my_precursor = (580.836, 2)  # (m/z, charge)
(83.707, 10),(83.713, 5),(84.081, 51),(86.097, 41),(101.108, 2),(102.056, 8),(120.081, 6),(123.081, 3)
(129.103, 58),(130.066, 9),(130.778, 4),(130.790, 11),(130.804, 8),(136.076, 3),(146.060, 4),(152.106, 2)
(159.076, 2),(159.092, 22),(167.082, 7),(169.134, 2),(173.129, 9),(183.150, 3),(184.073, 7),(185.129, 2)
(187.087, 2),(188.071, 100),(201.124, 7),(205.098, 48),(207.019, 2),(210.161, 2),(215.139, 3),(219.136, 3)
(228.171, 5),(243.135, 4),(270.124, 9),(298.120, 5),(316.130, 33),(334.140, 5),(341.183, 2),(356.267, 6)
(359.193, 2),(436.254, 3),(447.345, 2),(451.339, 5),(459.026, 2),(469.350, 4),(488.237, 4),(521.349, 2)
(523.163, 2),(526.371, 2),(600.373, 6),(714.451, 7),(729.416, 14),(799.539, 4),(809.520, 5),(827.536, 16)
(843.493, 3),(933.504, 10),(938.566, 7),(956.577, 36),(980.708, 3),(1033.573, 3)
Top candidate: KVKIGTSLEW
Match confidence: high, 99%
Modified residues: none | Theoretical neutral mass: 1159.6601 Da | Intensity explained: 49% | Backbone bonds with an ion: 7 of 9 | Taxon: Homo sapiens
Ions assigned: 205.098 -> y1 | 334.140 -> y2 | 933.504 -> y8 | 228.171 -> b2 | 356.267 -> b3 | 469.350 -> b4 | 526.371 -> b5 | 714.451 -> b7 | 827.536 -> b8 | 956.577 -> b9 | 187.087 -> y1-H2O | 316.130 -> y2-H2O | 210.161 -> b2-H2O | 451.339 -> b4-H2O | 809.520 -> b8-H2O | 938.566 -> b9-H2O | 101.108 -> a1 | 799.539 -> a8 | 359.193 -> internal-IGTS | 84.081 -> Imm-K-NH3 | 86.097 -> Imm-L/I | 102.056 -> Imm-E | 159.092 -> Imm-W

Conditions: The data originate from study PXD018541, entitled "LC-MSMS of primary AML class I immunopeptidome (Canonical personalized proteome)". The biological source of the sample is Homo sapiens. Experimental condition: material: leukemic blasts; clinical group: acute myeloid leukemia; extract: MHC class I peptides. Digestion: none; peptides measured without protease treatment. Data were collected on Q Exactive HF.